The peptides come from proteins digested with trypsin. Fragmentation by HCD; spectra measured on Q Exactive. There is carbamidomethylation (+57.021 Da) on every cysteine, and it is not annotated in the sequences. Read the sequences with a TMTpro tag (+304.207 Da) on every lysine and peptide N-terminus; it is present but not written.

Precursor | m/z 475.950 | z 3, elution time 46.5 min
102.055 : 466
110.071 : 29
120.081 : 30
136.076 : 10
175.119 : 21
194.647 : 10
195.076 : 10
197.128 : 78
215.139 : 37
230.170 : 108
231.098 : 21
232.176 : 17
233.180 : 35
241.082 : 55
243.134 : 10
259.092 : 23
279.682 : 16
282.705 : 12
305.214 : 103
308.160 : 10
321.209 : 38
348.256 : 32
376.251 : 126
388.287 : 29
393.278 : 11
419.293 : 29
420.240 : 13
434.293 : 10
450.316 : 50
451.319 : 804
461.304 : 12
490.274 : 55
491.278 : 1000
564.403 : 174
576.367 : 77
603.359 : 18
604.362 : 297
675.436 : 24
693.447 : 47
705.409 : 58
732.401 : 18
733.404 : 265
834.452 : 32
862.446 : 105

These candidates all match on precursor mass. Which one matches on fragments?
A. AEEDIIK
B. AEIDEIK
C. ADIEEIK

Choose C, ADIEEIK. For the b and y ions, the match counts are 5 for A, 7 for B and 9 for C.

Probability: 0.90
Peak identities: 102.055: imm(E); 215.139: int(IE-28); 231.098: int(EE-28); 241.082: int(EE-18); 243.134: int(IE); 259.092: int(EE); 282.705: y2(2+); 305.214: tag ion; 348.256: a1; 376.251: b1; 434.293: y1-17; 451.319: y1; 491.278: b2; 564.403: y2; 576.367: a3; 604.362: b3; 675.436: y3-18; 693.447: y3; 705.409: a4; 733.404: b4; 834.452: a5; 862.446: b5